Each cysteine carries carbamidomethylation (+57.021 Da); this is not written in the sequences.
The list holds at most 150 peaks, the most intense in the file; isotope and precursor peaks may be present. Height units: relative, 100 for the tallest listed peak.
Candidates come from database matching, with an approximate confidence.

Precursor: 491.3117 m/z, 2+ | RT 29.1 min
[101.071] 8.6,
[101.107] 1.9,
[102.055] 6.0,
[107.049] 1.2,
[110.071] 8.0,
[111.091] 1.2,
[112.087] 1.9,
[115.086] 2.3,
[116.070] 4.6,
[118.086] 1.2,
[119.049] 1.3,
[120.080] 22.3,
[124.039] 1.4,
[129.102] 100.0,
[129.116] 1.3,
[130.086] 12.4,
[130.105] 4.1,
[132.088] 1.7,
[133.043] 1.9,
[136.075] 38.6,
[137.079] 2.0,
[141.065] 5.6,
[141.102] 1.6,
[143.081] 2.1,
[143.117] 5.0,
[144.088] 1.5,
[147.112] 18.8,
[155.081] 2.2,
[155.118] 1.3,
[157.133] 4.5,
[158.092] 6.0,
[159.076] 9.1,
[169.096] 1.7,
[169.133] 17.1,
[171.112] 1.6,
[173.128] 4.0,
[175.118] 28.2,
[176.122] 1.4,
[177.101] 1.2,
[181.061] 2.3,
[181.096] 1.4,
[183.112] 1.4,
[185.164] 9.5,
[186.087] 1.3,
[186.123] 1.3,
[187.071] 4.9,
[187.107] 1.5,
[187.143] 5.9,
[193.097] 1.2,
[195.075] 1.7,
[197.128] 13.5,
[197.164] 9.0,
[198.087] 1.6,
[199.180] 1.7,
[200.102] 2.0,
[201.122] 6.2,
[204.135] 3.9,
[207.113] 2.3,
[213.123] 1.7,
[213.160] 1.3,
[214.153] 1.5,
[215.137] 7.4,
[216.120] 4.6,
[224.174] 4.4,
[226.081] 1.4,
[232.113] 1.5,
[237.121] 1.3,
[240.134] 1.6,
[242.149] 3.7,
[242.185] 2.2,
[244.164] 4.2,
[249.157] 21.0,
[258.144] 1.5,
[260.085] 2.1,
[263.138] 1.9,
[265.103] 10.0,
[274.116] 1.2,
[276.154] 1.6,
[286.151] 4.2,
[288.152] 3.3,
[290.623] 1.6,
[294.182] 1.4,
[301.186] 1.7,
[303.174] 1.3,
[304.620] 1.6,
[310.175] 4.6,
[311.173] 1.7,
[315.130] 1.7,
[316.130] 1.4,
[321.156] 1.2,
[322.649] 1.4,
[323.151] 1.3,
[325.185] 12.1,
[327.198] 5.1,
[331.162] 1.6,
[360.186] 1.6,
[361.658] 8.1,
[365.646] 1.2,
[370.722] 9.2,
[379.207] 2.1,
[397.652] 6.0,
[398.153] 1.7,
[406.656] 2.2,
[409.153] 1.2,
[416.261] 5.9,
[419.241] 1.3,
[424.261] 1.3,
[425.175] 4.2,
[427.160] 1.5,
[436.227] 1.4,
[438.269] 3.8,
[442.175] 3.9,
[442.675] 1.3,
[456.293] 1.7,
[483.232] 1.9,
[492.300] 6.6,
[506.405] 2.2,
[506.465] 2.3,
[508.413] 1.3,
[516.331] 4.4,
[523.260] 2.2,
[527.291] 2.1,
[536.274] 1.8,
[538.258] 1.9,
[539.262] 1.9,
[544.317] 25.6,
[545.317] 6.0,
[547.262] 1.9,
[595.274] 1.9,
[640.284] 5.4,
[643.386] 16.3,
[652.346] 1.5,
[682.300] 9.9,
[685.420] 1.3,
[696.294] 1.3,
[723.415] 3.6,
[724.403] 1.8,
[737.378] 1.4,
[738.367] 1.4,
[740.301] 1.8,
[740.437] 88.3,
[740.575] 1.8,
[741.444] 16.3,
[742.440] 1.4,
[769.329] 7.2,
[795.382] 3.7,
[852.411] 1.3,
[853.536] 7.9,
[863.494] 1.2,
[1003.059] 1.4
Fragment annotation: 101.071 is immonium Q | 101.107 is a1+ | 112.087 is immonium R-NH3 | 158.092 is y1-NH3+ | 175.118 is y1+ | 176.122 is y1+ iso1 | 224.174 is b2-H2O+ | 242.185 is b2+ | 286.151 is y2-NH3+ | 303.174 is y2+ | 325.185 is int PVQ | 370.722 is y6++ | 416.261 is y3+ | 438.269 is int LPVQ | 527.291 is y4-NH3+ | 544.317 is y4+ | 545.317 is y4+ iso1 | 643.386 is y5+ | 723.415 is y6-NH3+ | 740.437 is y6+ | 741.444 is y6+ iso1
Top candidate: KLPVQLQR (firm)
Chemical formula: C44H80N14O11
Calculated mass: 980.6131 Da
Precursor mass error: -4.3 ppm
Share of listed intensity explained: 30%
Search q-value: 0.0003
Precursor neutral mass: 980.609 Da
Cleavage: one end was not made by the enzyme
Order not fixed by the main ion series: K1-L2

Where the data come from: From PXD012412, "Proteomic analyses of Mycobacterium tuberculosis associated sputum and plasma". Organisms in this study: Mycobacterium tuberculosis and Homo sapiens. Conditions of this sample: extract: FASP tryptic digest. The protease used was trypsin. Precursors were fragmented using HCD; instrument: Q Exactive.